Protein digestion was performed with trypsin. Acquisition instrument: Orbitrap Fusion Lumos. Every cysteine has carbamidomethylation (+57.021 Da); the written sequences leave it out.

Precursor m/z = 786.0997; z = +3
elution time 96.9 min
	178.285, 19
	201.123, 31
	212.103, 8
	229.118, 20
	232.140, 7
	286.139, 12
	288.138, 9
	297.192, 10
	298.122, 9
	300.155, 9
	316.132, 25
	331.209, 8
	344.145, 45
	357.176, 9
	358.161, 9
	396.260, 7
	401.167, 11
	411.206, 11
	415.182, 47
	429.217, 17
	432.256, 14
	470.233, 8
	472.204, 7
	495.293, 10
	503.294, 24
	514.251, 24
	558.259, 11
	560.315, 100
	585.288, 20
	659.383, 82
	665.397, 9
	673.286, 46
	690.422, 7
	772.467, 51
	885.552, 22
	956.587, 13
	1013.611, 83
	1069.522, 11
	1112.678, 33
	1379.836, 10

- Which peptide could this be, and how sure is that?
  DIDAVAYTAGPGLVGALLVGATVGR (confidence 0.99)

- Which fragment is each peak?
  201.123,a2
212.103,int GPG
229.118,b2
232.140,y2
286.139,int DAV
300.155,int IDA
331.209,y3
344.145,b3
357.176,int DAVA
415.182,b4
432.256,y4
495.293,int PGLVGA
503.294,y5
514.251,b5
560.315,y6
585.288,b6
659.383,y7
690.422,y15^2
772.467,y8
885.552,y9
956.587,y10
1013.611,y11
1112.678,y12
1379.836,y15

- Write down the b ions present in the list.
  b2, b3, b4, b5 and b6.

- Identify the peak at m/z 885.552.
  The annotation at m/z 885.552 is y9, which stands for the last 9 residues (LLVGATVGR), charge 1+.

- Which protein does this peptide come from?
  tRNA N6-adenosine threonylcarbamoyltransferase (tsaD, Q8XBK3), residues 72 to 96.